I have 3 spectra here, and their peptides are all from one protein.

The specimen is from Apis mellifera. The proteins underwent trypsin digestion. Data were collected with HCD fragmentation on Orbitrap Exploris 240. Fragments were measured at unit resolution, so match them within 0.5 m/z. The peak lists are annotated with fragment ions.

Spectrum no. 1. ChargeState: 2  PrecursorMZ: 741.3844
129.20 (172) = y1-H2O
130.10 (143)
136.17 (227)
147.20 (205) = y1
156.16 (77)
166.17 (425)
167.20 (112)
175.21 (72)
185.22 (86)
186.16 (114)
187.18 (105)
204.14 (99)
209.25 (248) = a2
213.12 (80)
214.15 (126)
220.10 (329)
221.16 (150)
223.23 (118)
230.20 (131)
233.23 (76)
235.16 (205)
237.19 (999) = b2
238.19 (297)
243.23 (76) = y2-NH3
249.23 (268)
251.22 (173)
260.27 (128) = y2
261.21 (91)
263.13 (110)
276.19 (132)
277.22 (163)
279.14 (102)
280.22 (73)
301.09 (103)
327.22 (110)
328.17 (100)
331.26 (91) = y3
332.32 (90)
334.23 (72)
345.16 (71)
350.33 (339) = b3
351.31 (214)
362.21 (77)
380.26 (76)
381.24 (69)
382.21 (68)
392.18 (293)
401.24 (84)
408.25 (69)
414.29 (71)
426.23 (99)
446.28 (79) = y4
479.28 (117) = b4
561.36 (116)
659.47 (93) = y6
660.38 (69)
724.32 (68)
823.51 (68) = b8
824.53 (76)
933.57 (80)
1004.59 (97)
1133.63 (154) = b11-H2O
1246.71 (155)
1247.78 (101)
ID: VHLEATGDVNDAIK - high, 99%

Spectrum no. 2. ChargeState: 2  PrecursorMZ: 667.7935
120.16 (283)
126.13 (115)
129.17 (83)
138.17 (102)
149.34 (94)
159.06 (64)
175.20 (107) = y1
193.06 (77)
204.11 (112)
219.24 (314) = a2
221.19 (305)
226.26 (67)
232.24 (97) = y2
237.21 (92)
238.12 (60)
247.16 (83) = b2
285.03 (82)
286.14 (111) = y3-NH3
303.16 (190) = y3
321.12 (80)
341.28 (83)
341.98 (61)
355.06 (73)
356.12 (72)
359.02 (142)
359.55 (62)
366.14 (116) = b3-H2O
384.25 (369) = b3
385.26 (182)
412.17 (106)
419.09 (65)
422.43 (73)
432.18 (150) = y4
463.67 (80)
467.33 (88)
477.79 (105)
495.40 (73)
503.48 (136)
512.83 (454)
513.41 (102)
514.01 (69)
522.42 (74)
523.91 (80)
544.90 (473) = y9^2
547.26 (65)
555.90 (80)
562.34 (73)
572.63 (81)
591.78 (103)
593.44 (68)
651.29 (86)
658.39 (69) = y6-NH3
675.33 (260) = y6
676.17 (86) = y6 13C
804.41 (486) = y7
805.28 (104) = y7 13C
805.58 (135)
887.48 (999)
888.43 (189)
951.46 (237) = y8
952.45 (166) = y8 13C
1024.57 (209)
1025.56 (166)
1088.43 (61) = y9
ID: FVHM(+15.99)ENEEAGR - high, 99%

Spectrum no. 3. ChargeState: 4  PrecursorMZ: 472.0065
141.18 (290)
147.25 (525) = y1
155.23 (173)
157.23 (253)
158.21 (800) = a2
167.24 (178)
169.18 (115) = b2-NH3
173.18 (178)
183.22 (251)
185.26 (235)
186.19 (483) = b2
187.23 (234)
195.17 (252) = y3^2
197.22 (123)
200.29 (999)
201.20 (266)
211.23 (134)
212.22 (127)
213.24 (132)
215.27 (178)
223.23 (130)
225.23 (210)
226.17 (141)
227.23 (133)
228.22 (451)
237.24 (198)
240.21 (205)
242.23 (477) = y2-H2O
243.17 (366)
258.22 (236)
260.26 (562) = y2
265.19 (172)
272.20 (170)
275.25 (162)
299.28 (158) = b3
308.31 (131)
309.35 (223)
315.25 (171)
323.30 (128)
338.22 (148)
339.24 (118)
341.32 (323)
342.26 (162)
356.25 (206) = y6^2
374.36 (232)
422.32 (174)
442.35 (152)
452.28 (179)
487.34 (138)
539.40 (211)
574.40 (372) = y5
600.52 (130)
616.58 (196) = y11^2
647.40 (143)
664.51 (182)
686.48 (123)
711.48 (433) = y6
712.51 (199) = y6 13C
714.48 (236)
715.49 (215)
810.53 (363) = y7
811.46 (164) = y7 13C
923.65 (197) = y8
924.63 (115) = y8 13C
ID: NAIQNLNGHIVHGQEIK - high, 99%

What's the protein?
RNA-binding protein lark isoform X1 (LOC551446, A0A7M7SRP1).

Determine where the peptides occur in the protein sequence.
FVHMENEEAGR (47-57), NAIQNLNGHIVHGQEIK (58-74), VHLEATGDVNDAIK (127-140).

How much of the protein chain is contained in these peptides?
Coverage 12% (42/341 residues).